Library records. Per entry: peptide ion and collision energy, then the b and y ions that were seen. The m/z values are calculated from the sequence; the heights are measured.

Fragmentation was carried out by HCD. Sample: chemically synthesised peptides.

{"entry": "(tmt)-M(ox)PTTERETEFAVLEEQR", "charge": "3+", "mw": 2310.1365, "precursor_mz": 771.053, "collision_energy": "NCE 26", "MZ": [175.119,303.178,377.206,422.730,432.220,481.252,561.263,575.306,596.297,611.309,660.819,674.347,676.354,734.353,753.881,769.872,773.415,805.396,818.402,819.406,844.452,868.926,875.948,919.450,940.469,967.976,991.521,1004.990,1120.563,1221.611,1350.654], "relInt": [43,100,20,1,31,3,15,3,2,6,7,29,5,8,26,18,29,8,8,16,50,20,6,3,11,97,42,12,16,19,16], "annotation": ["y(1)","y(2)","b(1)","y(7)²⁺","y(3)","b(6)²⁺","y(4)","b(3)","b(8)²⁺","y(10)²⁺","b(9)²⁺","y(5)","b(4)","b(10)²⁺","y(12)²⁺","b(11)²⁺","y(6)","b(5)","y(13)²⁺","b(12)²⁺","y(7)","y(14)²⁺","b(13)²⁺","y(15)²⁺","b(14)²⁺","y(16)²⁺","y(8)","b(15)²⁺","y(9)","y(10)","y(11)"]}

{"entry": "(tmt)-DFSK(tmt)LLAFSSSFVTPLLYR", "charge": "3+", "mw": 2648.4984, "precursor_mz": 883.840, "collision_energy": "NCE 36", "MZ": [175.119,331.205,338.182,345.197,451.266,468.781,492.266,525.323,564.350,579.298,581.865,617.384,661.403,690.918,734.434,762.451,777.950,821.466,861.519,895.000,936.555,944.535,995.059,1008.588,1036.111,1049.640,1079.627,1095.620,1100.127,1153.161,1162.724,1182.652,1233.761,1238.201,1269.684,1380.829,1416.752,1467.861,1487.789,1600.873,1713.957], "relInt": [24,2,5,22,5,31,6,63,2,4,99,100,29,48,30,28,20,35,26,28,5,25,23,26,4,6,11,28,4,15,6,32,8,9,51,3,34,2,36,13,4], "annotation": ["y(1)","y(5)²⁺","y(2)","b(1)","y(3)","b(4)²⁺","b(2)","b(5)²⁺","y(4)","b(3)","b(6)²⁺","b(7)²⁺","y(5)","b(8)²⁺","b(9)²⁺","y(6)","b(10)²⁺","b(11)²⁺","y(7)","b(12)²⁺","b(4)","b(13)²⁺","b(14)²⁺","y(8)","y(16)²⁺","b(5)","y(17)²⁺","y(9)","b(16)²⁺","y(18)²⁺","b(6)","y(10)","b(7)","b(18)²⁺","y(11)","b(8)","y(12)","b(9)","y(13)","y(14)","y(15)"]}

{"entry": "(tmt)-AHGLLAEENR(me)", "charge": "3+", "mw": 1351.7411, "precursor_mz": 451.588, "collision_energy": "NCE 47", "MZ": [189.135,219.637,248.147,301.207,303.178,432.220,438.266,495.288,561.263,608.372,632.300,745.384], "relInt": [25,100,21,58,17,7,28,54,6,6,11,2], "annotation": ["y(1)","b(2)²⁺","b(3)²⁺","b(1)","y(2)","y(3)","b(2)","b(3)","y(4)","b(4)","y(5)","y(6)"]}

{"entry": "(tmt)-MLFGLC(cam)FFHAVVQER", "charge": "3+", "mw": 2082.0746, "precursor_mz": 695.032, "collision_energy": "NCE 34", "MZ": [175.119,304.162,361.211,419.730,432.220,474.295,493.264,531.289,566.799,621.363,630.357,646.814,678.385,691.851,701.394,727.370,731.867,776.904,791.469,805.401,826.438,838.453,861.943,890.467,951.499,954.989,985.521,1098.568,1132.590,1245.636,1292.620], "relInt": [19,4,7,66,10,10,13,25,7,9,48,11,40,38,100,27,3,15,35,3,6,51,2,3,26,3,16,19,8,16,3], "annotation": ["y(1)","y(2)","b(1)","y(7)²⁺","y(3)","b(2)","y(8)²⁺","y(4)","y(9)²⁺","b(3)","y(5)","y(10)²⁺","b(4)","b(9)²⁺","y(6)","b(10)²⁺","y(12)²⁺","b(11)²⁺","b(5)","y(13)²⁺","b(12)²⁺","y(7)","y(14)²⁺","b(13)²⁺","b(6)","b(14)²⁺","y(8)","b(7)","y(9)","b(8)","y(10)"]}

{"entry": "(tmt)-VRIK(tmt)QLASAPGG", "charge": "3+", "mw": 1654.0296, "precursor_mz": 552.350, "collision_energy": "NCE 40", "MZ": [133.061,230.114,243.174,301.151,329.239,478.344,485.340,542.374,598.424,598.916,634.434,677.950,713.469], "relInt": [1,100,2,6,2,4,1,12,4,23,49,91,24], "annotation": ["y(2)","y(3)","b(2)²⁺","y(4)","b(1)","b(4)²⁺","b(2)","b(5)²⁺","b(3)","b(6)²⁺","b(7)²⁺","b(8)²⁺","b(9)²⁺"]}

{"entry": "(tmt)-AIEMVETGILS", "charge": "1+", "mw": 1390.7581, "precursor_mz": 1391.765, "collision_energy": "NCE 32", "MZ": [301.207,414.291,543.334,674.374,773.443,902.485,1003.533,1060.555,1173.639,1286.723], "relInt": [25,25,75,97,84,92,50,100,68,31], "annotation": ["b(1)","b(2)","b(3)","b(4)","b(5)","b(6)","b(7)","b(8)","b(9)","b(10)"]}

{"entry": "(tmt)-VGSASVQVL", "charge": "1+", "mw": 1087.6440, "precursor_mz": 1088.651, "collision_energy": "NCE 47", "MZ": [132.102,231.170,329.239,359.229,386.260,473.292,544.329,631.361,730.430], "relInt": [3,3,62,1,60,100,64,49,3], "annotation": ["y(1)","y(2)","b(1)","y(3)","b(2)","b(3)","b(4)","b(5)","b(6)"]}

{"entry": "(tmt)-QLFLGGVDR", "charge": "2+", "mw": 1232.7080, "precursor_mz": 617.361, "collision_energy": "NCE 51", "MZ": [175.119,290.146,358.229,389.214,446.236,471.313,503.257,616.341,618.381,731.465,763.410,788.487,845.508,876.494], "relInt": [100,6,99,7,2,59,7,5,38,4,4,6,3,3], "annotation": ["y(1)","y(2)","b(1)","y(3)","y(4)","b(2)","y(5)","y(6)","b(3)","b(4)","y(7)","b(5)","b(6)","y(8)"]}

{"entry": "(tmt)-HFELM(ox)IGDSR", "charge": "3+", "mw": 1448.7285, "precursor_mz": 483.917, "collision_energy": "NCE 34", "MZ": [175.119,184.118,257.652,262.151,274.145,322.174,347.663,367.229,377.178,378.716,404.205,434.199,452.233,514.298,547.283,643.340,694.319,756.424,807.403,903.460], "relInt": [7,3,9,100,2,58,2,51,5,45,1,45,22,18,45,52,12,16,3,4], "annotation": ["y(1)","b(1)²⁺","b(2)²⁺","y(2)","y(5)²⁺","b(3)²⁺","y(6)²⁺","b(1)","y(3)","b(4)²⁺","y(7)²⁺","y(4)","b(5)²⁺","b(2)","y(5)","b(3)","y(6)","b(4)","y(7)","b(5)"]}

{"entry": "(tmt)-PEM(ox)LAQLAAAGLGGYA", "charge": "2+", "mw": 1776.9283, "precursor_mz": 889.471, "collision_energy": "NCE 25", "MZ": [253.118,310.140,367.161,480.245,537.267,608.304,679.341,716.385,750.378,787.422,863.462,915.481,1028.565,1099.602,1170.639,1241.676,1298.698,1411.782], "relInt": [35,12,29,24,71,53,35,12,12,41,12,71,65,88,100,100,41,12], "annotation": ["y(2)","y(3)","y(4)","y(5)","y(6)","y(7)","y(8)","b(4)","y(9)","b(5)","y(10)","b(6)","b(7)","b(8)","b(9)","b(10)","b(11)","b(12)"]}

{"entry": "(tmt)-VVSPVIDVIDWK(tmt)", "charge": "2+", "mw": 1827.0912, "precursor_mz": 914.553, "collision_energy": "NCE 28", "MZ": [329.239,376.276,428.307,515.339,562.355,657.387,677.382,700.903,711.460,790.466,824.544,889.534,939.571,1004.561,1038.640,1117.646,1151.724,1266.751,1313.767,1400.799,1452.830,1499.867], "relInt": [44,18,45,53,100,4,17,3,11,11,13,25,30,12,8,8,6,60,32,26,4,20], "annotation": ["b(1)","y(1)","b(2)","b(3)","y(2)","y(9)²⁺","y(3)","y(10)²⁺","b(5)","y(4)","b(6)","y(5)","b(7)","y(6)","b(8)","y(7)","b(9)","b(10)","y(9)","y(10)","b(11)","y(11)"]}